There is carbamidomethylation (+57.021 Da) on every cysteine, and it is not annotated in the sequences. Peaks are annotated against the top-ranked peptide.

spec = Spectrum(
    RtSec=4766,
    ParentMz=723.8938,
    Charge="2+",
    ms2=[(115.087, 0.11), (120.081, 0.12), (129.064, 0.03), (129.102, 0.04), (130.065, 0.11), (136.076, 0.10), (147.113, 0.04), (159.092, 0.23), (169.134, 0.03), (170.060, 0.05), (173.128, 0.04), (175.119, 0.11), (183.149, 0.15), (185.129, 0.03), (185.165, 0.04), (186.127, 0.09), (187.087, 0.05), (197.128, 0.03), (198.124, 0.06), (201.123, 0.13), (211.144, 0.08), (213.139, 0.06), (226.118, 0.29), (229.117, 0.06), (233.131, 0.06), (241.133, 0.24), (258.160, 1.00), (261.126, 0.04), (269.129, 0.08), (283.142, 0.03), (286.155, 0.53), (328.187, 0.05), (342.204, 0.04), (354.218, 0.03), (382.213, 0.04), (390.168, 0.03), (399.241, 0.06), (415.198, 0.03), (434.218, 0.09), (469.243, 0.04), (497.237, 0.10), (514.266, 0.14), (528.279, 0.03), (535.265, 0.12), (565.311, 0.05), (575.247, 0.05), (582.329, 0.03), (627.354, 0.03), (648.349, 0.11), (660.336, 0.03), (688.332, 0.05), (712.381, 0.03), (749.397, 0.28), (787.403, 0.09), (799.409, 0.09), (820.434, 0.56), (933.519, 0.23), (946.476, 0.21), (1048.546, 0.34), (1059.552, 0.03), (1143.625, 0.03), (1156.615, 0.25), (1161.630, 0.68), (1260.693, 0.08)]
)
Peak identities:
y1 +R: 175.12
y4 +GAM: 434.22
y5 +T: 535.27
y6 +L: 648.35
y7 +T: 749.40
y8 +A: 820.43
y9 +I: 933.52
y10 +D: 1048.55
y11 +L: 1161.63
y12 +V: 1260.69
b2 +WV: 286.16
b3 +L: 399.24
b4 +D: 514.27
b5 +I: 627.35
y11-H2O: 1143.63
a2: 258.16
internal GA: 129.06
internal IA: 185.13
internal LD-CO: 201.12
internal LD: 229.12
internal VLD: 328.19
internal LDI: 342.20
W immonium: 159.09
Best hit: WVLDIATLTGAMR
Chance of being right: 99%
PTMs: none
Theoretical neutral mass: 1445.7701 Da
Backbone bonds with an ion: 10 of 12
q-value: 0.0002
Protein match: Cytosol aminopeptidase (PSYICH_LOCUS6990, A0A9P0CPN5)
Species: Psylliodes chrysocephalus

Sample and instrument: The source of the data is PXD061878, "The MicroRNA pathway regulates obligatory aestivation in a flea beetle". The biological source of the sample is Psylliodes chrysocephalus. Conditions of this sample: material: whole body, adult females (pool of 4). The peptides come from proteins digested with trypsin. The measurements used Q Exactive as the mass spectrometer and HCD for fragmentation.